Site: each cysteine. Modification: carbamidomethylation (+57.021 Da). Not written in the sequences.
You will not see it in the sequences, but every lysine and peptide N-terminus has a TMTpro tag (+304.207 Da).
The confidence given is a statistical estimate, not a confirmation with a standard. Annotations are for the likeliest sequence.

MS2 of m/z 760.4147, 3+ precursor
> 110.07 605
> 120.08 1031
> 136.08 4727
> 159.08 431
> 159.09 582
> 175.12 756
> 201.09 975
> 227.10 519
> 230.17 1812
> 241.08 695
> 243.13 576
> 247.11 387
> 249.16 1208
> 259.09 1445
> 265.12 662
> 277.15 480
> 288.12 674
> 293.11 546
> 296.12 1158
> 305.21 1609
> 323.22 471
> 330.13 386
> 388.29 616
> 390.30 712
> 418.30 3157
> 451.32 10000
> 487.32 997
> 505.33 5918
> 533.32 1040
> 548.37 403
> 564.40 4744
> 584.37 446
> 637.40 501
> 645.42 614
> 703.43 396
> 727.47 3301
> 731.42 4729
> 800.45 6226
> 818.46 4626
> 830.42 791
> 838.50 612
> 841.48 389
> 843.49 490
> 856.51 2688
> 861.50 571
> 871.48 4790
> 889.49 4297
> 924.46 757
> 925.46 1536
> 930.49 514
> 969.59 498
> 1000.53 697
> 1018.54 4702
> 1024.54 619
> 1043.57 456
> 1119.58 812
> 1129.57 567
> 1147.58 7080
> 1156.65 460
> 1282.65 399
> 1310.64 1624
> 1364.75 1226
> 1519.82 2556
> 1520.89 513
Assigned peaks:
451.32 y1
564.40 y2
727.47 y3
856.51 y4
969.59 y5
418.30 b1
505.33 b2
731.42 b4
818.46 b5
889.49 b6
1018.54 b7
1147.58 b8
1310.64 b9
838.50 y4-H2O
830.42 y11-H2O^2
487.32 b2-H2O
584.37 b3-H2O
800.45 b5-H2O
871.48 b6-H2O
1000.53 b7-H2O
1129.57 b8-H2O
390.30 a1
703.43 a4
861.50 a6
1119.58 a8
1282.65 a9
159.08 internal SA
201.09 internal AE
227.10 internal PE
241.08 internal EE-H2O
243.13 internal IE
249.16 internal YI-CO
259.09 internal EE
265.12 internal EY-CO
277.15 internal YI
288.12 internal ESA
293.11 internal EY
330.13 internal AEE
136.08 immonium Y
305.21 whole tag
Candidate: LSPESAEEYIEYLK
Reliability: 0.99
Alternatives: nothing close
Protein: Pre-mRNA-splicing factor SYF1 (Xab2, Q9DCD2); Protein's organism: Mus musculus; Observed mass: 2278.222 Da

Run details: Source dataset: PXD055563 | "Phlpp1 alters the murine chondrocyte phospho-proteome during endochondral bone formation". The sample derives from Mus musculus. Sample details: material: chondrocytes; extract: total protein (unenriched); fraction: 11. enzyme=trypsin. The instrument in this experiment was Orbitrap Fusion Lumos.